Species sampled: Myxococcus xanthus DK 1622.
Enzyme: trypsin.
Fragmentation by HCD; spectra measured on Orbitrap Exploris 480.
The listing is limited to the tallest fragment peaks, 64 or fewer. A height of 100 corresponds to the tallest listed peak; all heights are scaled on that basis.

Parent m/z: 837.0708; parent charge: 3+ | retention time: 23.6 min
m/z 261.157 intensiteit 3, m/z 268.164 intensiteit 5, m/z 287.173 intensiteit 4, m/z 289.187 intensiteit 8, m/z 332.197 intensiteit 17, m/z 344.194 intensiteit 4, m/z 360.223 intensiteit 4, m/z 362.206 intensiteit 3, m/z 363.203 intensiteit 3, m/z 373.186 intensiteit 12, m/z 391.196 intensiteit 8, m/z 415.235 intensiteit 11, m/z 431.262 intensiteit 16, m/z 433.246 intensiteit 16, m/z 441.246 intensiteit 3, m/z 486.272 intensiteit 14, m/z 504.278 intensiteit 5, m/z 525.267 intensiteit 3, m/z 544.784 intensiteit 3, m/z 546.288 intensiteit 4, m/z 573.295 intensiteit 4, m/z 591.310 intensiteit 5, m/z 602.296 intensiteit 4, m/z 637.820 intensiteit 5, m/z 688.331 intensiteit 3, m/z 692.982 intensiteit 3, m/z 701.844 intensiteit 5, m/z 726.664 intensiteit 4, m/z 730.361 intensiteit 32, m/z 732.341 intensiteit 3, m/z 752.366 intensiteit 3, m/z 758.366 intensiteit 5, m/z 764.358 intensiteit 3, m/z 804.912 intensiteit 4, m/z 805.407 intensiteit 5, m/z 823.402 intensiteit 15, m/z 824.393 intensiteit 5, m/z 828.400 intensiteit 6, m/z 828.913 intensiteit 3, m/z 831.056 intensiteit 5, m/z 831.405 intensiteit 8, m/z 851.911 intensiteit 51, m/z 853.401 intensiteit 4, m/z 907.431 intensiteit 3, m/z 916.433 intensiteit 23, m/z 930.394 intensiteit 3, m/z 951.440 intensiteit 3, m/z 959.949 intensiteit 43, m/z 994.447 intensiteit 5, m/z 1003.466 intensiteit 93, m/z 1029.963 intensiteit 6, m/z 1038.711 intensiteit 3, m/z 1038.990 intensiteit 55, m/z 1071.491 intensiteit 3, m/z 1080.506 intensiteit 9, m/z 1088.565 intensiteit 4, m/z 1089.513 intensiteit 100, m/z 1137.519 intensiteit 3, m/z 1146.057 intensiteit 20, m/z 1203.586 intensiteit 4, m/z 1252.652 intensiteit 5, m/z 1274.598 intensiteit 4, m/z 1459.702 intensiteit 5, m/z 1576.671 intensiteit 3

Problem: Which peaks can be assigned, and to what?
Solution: 289.187 (y3 +AAK), 360.223 (y4 +A), 431.262 (y5 +A), 546.288 (y6 +D), 732.341 (y8 +GE), 1088.565 (y11 +VTR), 544.784 (y11++), 1203.586 (y12 +D), 602.296 (y12++), 637.820 (y13++ +A), 701.844 (y14++ +Q), 1459.702 (y15 +G), 730.361 (y15++), 823.402 (y16++ +W), 851.911 (y17++ +G), 916.433 (y18++ +E), 959.949 (y19++ +S), 1003.466 (y20++ +S), 1038.990 (y21++ +A), 1089.513 (y22++ +T), 1146.057 (y23++ +I), 332.197 (b3 +AFI), 433.246 (b4 +T), 504.278 (b5 +A), 591.310 (b6 +S), 907.431 (y18-H2O++), 951.440 (y19-NH3++), 994.447 (y20-H2O++), 1029.963 (y21-H2O++), 1080.506 (y22-H2O++), 415.235 (b4-H2O), 486.272 (b5-H2O), 573.295 (b6-H2O), 1137.519 (b23-H2O++), 831.056 (precursor-H2O+++), 831.405 (precursor-NH3+++), 261.157 (FI internal), 362.206 (FIT internal)

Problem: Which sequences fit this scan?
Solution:
#1 AFITASSEGWGQADVTRGEDAAAAK, 99%

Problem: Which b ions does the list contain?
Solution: b3, b4, b5 and b6.

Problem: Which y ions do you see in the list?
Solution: y3, y4, y5, y6, y8, y11, y12, y13, y14, y15, y16, y17, y18, y19, y20, y21, y22 and y23.

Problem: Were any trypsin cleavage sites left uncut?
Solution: No cut occurred after R17, so the count is 1.

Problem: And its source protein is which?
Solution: Aha1 domain protein (MXAN_5618, Q1D0R6), residues 172 to 196.